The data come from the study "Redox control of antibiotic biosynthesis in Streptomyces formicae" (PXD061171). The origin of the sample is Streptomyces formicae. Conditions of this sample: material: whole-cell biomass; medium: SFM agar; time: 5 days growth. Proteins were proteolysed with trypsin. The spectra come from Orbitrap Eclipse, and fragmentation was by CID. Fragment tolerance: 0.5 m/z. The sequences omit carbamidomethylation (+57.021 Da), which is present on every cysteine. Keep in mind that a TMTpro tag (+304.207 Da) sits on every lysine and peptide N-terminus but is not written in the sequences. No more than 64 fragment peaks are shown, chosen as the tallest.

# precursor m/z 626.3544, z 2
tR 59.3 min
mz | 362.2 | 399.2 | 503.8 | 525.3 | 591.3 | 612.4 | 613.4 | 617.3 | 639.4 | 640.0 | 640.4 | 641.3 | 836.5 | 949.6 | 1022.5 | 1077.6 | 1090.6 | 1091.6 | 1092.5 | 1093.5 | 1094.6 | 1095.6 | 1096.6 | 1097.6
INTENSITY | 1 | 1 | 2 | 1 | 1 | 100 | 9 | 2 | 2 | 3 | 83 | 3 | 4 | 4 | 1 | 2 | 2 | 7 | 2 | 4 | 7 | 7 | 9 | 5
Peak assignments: 612.4 is y_6, 640.4 is b_3, 613.4 is y_6 isotope, 949.6 is b_6, 836.5 is b_5, 641.3 is b_3 isotope, 1077.6 is b_8, 362.2 is b_1, 525.3 is b_2
Shortlist:
* GYDPVLGAR (99%)
Calculated monoisotopic mass: 1250.6944 Da; Error: -0.1 ppm; Bond coverage: 6 of 8; Neutral mass: 1250.694 Da; Residues whose order the peaks leave open: P4-V5, G7-A8